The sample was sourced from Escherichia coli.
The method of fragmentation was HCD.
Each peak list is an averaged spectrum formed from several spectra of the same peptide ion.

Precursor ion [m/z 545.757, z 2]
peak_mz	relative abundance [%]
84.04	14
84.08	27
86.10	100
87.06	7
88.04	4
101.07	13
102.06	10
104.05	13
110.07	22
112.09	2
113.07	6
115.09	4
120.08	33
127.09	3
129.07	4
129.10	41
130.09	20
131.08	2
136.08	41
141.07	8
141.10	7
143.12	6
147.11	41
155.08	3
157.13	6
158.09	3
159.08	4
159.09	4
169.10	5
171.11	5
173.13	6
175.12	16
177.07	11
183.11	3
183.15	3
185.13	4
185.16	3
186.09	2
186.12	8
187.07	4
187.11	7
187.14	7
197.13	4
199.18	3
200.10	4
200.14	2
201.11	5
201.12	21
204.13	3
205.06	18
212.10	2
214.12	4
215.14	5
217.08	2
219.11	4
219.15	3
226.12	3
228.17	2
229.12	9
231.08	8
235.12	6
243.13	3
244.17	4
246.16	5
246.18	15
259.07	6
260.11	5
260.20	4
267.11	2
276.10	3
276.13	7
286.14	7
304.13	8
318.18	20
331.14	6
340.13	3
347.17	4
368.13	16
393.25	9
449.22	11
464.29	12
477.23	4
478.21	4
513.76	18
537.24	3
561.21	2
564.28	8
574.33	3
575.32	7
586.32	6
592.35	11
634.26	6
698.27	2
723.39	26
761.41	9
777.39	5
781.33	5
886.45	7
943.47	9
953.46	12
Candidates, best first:
- M(ox)GYMQAFVK	confident, 99%
Molecular formula: C49H75N11O13S2 | Order taken from the database: none
Fragment matches:
- y1, 147.11
- y2, 246.18
- y3, 393.25
- y4, 464.29
- y5, 592.35
- y6, 723.39
- y7, 886.45
- y8, 943.47
- b2, 205.06
- b3, 368.13
- b6, 698.27
- y1-H2O, 129.10
- y1-NH3, 130.09
- y2-H2O, 228.17
- y5-NH3, 575.32
- b2-CH4SO, 141.07
- b3-CH4SO, 304.13
- b6-CH4SO, 634.26
- b7-CH4SO, 781.33
- a2, 177.07
- a3, 340.13
- precursor-CH4SO++, 513.76
- precursor-NH3++, 537.24
- AFV internal, 318.18
- MQA internal, 331.14
- QAF internal, 347.17
- MQAF internal, 478.21
- imm. Q-NH3, 84.04
- imm. K-NH3, 84.08
- imm. Q, 101.07
- imm. M, 104.05
- imm. F, 120.08
- imm. Y, 136.08